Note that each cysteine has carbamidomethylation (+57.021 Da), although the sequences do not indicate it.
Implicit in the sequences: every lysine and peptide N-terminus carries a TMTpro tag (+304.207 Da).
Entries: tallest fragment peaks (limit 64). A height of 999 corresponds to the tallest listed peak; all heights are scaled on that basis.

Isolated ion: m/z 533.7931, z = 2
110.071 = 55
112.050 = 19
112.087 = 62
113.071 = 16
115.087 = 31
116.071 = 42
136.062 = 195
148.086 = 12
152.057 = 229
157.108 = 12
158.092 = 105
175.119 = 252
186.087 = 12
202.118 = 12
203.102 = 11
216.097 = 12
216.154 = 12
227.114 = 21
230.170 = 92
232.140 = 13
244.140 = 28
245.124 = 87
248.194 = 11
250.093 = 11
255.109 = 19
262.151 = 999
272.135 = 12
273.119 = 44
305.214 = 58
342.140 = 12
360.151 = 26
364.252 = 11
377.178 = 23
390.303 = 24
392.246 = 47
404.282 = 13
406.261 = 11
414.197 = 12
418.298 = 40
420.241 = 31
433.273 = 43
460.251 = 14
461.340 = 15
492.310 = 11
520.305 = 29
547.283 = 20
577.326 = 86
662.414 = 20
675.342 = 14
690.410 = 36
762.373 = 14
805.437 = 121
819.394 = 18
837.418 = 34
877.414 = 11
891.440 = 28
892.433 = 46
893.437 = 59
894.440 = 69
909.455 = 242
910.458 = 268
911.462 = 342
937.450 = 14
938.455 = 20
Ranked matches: {"SQGLDSR": 0.98}
Mods: only the fixed ones; Molecular formula: C37[13C]7H76N12[15N]2O16; Precursor error: -2.1 ppm; Matched intensity: 48%; Bond coverage: 6 of 6; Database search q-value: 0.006; Protein: Cytoskeleton-associated protein 4 (CKAP4, Q07065); Measured neutral mass: 1065.572 Da; Order not shown by the fragments: none
Assignments:
- y2, 262.151
- y1, 175.119
- b5, 805.437
- y1-NH3, 158.092
- y2-NH3, 245.124
- b3, 577.326
- immonium R-NH3, 112.087
- whole tag, 305.214
- b1, 392.246
- b4, 690.410
- b2, 520.305
- y2-H2O, 244.140
- y3-NH3, 360.151
- y3, 377.178
- a4, 662.414
- y5, 547.283
- y6, 675.342
- internal-QGLD, 414.197
- y1-H2O, 157.108
- internal-QG, 186.087
- a2, 492.310
- a1, 364.252

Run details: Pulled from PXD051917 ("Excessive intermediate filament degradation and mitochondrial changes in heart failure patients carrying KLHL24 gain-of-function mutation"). Source organism: Homo sapiens. The sample was digested using trypsin. The fragmentation method was HCD, and the measurements were made on Orbitrap Exploris 480.